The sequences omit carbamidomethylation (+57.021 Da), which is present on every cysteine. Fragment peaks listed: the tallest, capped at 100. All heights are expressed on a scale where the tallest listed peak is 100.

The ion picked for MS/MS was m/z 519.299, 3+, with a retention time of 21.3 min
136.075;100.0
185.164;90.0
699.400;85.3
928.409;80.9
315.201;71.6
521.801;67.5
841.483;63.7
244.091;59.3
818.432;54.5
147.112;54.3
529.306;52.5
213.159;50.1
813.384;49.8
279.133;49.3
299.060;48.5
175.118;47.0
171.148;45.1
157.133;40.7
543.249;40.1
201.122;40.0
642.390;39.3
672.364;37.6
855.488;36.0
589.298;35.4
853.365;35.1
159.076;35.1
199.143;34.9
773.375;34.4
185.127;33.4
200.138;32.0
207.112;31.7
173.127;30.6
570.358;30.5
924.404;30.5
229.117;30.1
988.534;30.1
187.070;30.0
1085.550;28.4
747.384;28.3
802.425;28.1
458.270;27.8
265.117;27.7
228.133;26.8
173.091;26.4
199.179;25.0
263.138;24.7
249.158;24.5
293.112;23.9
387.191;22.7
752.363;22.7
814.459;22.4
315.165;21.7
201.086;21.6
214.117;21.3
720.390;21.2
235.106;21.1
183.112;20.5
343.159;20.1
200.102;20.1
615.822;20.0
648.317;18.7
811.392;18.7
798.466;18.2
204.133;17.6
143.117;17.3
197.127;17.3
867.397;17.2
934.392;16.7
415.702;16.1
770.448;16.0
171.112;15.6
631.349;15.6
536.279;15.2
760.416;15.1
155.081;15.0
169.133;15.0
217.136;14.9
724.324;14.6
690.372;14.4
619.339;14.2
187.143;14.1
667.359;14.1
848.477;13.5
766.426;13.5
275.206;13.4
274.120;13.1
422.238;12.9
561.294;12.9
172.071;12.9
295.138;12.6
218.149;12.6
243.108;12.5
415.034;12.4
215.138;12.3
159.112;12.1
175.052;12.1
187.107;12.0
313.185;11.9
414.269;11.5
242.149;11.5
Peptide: IVINQGLGAATQDKK
Assignment confidence: 0.90
PTMs: none
Formula: C67H118N20O22
Monoisotopic mass: 1554.8730 Da
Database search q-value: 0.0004
Observed mass: 1554.875 Da
Order not shown by the fragments: I1-V2, N4-Q5, G6-L7, G8-A9, T11-D13
Ion assignments: 147.112 is y1 | 185.164 is a2 | 187.107 is y3-NH3++ | 213.159 is b2 | 275.206 is y2 | 615.822 is y12++ | 619.339 is y5 | 672.364 is y13++ | 690.372 is y6 | 818.432 is y8 | 988.534 is y10

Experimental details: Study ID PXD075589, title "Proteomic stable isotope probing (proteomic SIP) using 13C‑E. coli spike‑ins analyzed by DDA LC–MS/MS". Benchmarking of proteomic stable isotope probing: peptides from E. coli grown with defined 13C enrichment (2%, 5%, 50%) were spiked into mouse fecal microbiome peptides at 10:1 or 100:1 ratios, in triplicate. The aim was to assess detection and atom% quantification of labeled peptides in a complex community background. Sample conditions: organism: mouse gut microbiome with Escherichia coli spike-in; material: feces peptides spiked with E. coli peptides; treatment: 13C-labeled E. coli peptide spike-in; dose: 50 atom% 13C. Cleavage enzyme: trypsin. Instrument and fragmentation method: Orbitrap Fusion, HCD.